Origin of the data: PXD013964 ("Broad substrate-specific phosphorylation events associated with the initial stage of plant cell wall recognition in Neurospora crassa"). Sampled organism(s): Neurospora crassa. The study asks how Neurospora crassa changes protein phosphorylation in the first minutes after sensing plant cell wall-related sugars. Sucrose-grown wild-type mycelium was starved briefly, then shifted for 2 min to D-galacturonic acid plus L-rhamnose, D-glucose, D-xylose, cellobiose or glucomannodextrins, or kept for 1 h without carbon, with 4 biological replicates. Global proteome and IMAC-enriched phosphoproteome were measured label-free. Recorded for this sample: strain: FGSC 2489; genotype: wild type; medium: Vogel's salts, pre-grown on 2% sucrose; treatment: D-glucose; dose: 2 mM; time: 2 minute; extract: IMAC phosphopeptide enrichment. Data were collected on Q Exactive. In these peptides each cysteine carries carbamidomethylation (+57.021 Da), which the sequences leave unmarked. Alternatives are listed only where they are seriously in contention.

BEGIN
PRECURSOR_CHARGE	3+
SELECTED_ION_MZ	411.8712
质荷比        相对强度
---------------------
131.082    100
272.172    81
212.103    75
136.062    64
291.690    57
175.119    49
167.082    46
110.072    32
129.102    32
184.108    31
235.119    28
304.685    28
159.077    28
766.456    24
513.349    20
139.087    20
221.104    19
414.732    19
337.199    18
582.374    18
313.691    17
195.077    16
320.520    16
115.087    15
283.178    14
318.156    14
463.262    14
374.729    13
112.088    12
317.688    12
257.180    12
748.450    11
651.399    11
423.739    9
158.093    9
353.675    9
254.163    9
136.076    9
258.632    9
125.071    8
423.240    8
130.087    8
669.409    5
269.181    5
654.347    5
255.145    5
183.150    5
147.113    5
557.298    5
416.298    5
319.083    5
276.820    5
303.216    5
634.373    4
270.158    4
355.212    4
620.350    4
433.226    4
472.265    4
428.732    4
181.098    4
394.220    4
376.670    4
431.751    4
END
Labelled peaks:
immonium R-NH3 112.088
y1-H2O 129.102
y1-NH3 130.087
a2 131.082
y1 147.113
b2 159.077
y4++ 257.180
y5-H3PO4++ 291.690
y2 303.216
y3 416.298
y4 513.349
y5-H3PO4 582.374
y6-H3PO4 669.409
y7-H3PO4 766.456
Assignment: SAPNPSS[+79.9663]PIRK
Conf.: 98%
PTMs: phosphorylation on S7
Share of listed intensity explained: 29%
Cleavages seen: 5 of 10